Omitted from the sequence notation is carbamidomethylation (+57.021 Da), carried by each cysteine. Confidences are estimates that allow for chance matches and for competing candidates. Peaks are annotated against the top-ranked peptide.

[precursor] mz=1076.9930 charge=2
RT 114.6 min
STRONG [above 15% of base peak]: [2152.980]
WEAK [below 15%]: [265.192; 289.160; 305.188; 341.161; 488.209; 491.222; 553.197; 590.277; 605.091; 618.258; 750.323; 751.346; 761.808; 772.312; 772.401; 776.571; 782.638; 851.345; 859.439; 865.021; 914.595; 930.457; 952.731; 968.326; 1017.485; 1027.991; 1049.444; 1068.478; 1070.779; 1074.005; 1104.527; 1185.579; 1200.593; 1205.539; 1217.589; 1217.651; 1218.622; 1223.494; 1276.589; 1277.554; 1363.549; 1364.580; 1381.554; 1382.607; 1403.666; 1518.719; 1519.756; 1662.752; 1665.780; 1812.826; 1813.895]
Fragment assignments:
y2: 289.160
y4: 491.222
y7: 772.401
y8: 859.439
y9: 930.457
y10: 1017.485
y11: 1104.527
y12: 1217.589
y14: 1403.666
y15: 1518.719
y16: 1665.780
y17: 1812.826
b4: 488.209
b6: 750.323
b9: 1049.444
b11: 1223.494
b16: 1662.752
y12-NH3: 1200.593
y15-NH3 2+: 751.346
b5-NH3: 618.258
b12-NH3: 1277.554
b13-H2O: 1363.549
b13-NH3: 1364.580
precursor-NH3 2+: 1068.478
Proposed sequence: NPEFFDGEISSASPALSDNR
Posterior probability: 99%
Modifications: none
Precursor error: +0.3 ppm
Matched intensity: 41%
Cleavages seen: 12 of 19
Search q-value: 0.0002
Neutral mass: 2151.971 Da

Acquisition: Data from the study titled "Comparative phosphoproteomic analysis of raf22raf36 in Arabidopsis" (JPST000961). This sample is of Arabidopsis thaliana origin. The digesting enzyme was trypsin. Spectra were acquired on TripleTOF 5600.